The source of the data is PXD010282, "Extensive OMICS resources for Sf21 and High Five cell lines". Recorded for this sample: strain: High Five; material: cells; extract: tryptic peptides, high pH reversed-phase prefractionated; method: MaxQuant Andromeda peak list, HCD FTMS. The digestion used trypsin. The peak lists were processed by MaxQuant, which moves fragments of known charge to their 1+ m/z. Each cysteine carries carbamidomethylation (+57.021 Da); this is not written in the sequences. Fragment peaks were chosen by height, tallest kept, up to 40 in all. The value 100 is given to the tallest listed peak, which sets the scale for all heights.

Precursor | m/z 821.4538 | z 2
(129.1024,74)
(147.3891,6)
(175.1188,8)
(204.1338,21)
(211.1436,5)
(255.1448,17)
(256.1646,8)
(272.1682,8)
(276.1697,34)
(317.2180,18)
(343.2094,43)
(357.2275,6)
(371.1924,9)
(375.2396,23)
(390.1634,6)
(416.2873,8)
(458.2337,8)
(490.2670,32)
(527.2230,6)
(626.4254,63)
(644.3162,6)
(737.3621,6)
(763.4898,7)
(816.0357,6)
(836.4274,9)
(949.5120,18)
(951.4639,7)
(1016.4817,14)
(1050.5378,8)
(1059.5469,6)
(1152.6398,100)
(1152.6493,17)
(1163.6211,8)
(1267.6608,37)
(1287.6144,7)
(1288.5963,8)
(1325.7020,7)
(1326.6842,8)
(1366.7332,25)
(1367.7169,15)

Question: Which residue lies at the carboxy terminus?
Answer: Lysine (K).

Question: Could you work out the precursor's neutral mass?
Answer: (m/z − 1.00728) × 2 = 1640.893 Da.

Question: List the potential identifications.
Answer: FKVDPEYHPLVIGK (confidence 99%)

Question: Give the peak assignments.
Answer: y2 at 204.1338; y3 at 317.2180; y4 at 416.2873; y6 at 626.4254; y7 at 763.4898; y10 at 1152.6398; y11 at 1267.6608; y12 at 1366.7332; b2 at 276.1697; b3 at 375.2396; b4 at 490.2670; b8 at 1016.4817; b11 at 1325.7020; y1-H2O at 129.1024; b3-H2O at 357.2275; internal PL at 211.1436; internal PEY at 390.1634; internal PEYH at 527.2230; internal PEYHPL at 737.3621

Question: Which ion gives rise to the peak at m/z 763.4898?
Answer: Peak at m/z 763.4898, assigned y7: the last 7 residues (HPLVIGK), charge 1+.

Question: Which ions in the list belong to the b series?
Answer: b2, b3, b4, b8 and b11.

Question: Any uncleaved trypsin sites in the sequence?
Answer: The number of missed sites is 1: after K2.